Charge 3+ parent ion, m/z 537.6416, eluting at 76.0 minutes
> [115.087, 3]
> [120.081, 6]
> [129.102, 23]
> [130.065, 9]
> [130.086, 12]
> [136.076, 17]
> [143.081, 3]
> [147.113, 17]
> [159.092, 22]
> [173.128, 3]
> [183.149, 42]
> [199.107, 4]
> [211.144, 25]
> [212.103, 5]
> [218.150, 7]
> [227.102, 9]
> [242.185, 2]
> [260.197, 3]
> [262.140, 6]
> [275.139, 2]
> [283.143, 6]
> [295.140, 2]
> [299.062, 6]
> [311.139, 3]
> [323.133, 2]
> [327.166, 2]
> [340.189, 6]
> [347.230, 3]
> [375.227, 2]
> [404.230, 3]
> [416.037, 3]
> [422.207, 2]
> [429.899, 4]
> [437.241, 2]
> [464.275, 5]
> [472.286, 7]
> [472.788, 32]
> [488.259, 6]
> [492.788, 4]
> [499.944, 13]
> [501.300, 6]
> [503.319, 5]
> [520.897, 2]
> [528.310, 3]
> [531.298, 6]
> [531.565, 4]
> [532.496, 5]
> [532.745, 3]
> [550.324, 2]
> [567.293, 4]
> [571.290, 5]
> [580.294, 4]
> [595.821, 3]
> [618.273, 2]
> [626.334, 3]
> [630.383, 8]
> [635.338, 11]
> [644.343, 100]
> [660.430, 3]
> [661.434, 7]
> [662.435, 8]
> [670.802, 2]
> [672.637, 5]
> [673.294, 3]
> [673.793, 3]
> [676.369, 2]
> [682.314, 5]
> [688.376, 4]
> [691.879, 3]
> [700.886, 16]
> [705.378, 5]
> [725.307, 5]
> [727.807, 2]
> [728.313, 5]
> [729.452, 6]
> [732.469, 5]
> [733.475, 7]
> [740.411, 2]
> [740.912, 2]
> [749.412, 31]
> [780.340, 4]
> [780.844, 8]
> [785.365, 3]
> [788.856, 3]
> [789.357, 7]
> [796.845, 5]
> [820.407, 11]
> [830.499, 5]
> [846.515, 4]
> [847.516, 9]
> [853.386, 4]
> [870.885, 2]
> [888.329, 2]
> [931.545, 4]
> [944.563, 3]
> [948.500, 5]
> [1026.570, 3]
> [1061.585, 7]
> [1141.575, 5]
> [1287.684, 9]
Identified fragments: [(644.34, "y11^2"), (183.15, "a2"), (749.41, "y13^2"), (211.14, "b2"), (129.10, "y1-18"), (147.11, "y1"), (700.89, "y12^2"), (499.94, "y13^3"), (130.09, "y1-17"), (820.41, "y7"), (635.34, "y11-18^2"), (227.10, "internal PE"), (1287.68, "y11"), (1061.59, "y9"), (262.14, "y2"), (531.30, "y9^2"), (340.19, "internal LPE"), (503.32, "y4"), (948.50, "y8"), (705.38, "y6"), (199.11, "internal PE-28"), (429.90, "y11^3"), (691.88, "y12-18^2"), (595.82, "y10^2"), (550.32, "b5"), (375.23, "y3"), (740.91, "y13-18^2 M+1"), (740.41, "y13-18^2"), (242.19, "internal LK"), (437.24, "internal PLPE")]
Plausible peptides:
1) IPLPELKDSDKLDK (confidence 99%)
Modified residues: none
Formula: C72H123N17O24
Theoretical neutral mass: 1609.8927 Da
Protein match: Transcription initiation factor TFIID subunit 5 (TAF5, Q15542)
Residues the ladder does not order: S9-D10

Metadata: The sample is from Homo sapiens. Recorded for this sample: strain: HEK293T; material: cells. The proteins were cleaved with trypsin. Peptides were fragmented with HCD.